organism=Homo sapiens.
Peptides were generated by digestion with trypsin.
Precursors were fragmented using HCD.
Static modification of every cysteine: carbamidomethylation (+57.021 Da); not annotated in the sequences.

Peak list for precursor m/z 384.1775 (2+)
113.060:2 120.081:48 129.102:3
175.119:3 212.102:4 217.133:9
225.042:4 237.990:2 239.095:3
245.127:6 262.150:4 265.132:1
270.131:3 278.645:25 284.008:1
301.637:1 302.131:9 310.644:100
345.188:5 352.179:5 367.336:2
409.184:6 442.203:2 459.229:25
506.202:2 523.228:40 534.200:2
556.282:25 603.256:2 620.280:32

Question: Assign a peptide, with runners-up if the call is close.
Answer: FPNM(ox)SR
How sure: 99%

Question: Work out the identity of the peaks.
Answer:
m/z 175.119: y1
m/z 262.150: y2
m/z 409.184: y3
m/z 523.228: y4
m/z 620.280: y5
m/z 310.644: y5^2
m/z 245.127: b2
m/z 506.202: b4
m/z 345.188: y3-CH4SO
m/z 459.229: y4-CH4SO
m/z 556.282: y5-CH4SO
m/z 603.256: y5-NH3
m/z 278.645: y5-CH4SO^2
m/z 301.637: y5-H2O^2
m/z 302.131: y5-NH3^2
m/z 217.133: a2
m/z 352.179: parent-CH4SO^2
m/z 212.102: PN internal
m/z 120.081: Imm-F

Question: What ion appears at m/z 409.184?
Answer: Assignment for m/z 409.184: y3, i.e. the last 3 residues (MSR), charge 1+.

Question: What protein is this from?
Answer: Suppressor of SWI4 1 homolog (PPAN, Q9NQ55), residues 218 to 223.

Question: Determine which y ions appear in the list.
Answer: y1, y2, y3, y4 and y5.

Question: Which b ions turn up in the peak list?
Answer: b2 and b4.